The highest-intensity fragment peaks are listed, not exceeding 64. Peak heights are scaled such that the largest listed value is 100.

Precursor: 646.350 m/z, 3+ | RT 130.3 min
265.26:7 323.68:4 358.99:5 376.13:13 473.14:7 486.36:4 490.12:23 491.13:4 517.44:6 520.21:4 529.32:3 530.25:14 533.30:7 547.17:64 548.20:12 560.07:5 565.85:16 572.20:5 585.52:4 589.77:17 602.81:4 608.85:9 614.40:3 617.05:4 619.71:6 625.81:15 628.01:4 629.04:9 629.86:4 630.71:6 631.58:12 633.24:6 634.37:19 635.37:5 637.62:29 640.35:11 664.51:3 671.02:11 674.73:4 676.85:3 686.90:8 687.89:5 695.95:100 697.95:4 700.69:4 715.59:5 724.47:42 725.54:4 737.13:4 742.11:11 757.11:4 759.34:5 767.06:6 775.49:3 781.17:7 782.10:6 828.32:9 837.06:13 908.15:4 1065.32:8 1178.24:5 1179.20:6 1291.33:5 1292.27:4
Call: TYSWDNAQVLLVGNK[TMT6plex]
Assignment confidence: 0.95
Molecular formula: C85[13C]4H138N21[15N]O26 | Intensity explained: 60% | Backbone bonds with an ion: 9 of 14 | Neutral mass: 1936.028 Da
Annotation: b12++ at 695.95; y3 at 547.17; b13++ at 724.47; b11-H2O++ or b11-NH3++ at 637.62; y2 at 490.12; b10++ at 589.77; y3-NH3 at 530.25; y13++ at 837.06; y1 at 376.13; y3 isotope at 548.20; prec-H2O+++ at 640.35; y13-NH3++ or y13-H2O++ at 828.32; b12-H2O++ at 686.90; b9 at 1065.32; b9++ at 533.30; y2-NH3 at 473.14; b6 at 767.06; y5 at 759.34; y4++ at 323.68; y2 isotope at 491.13; y7++ at 486.36

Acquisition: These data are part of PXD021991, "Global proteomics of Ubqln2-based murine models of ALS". Species in the dataset: Homo sapiens and Mus musculus. Recorded for this sample: material: hippocampus; tmt channels: Ubqln2 knockout and wild type littermates mixed; method: TMT10-plex SPS-MS3, Orbitrap Fusion; fraction: 7. The digestion used trypsin. Fragmentation | CID. MS2 resolution: low (0.5 m/z tolerance).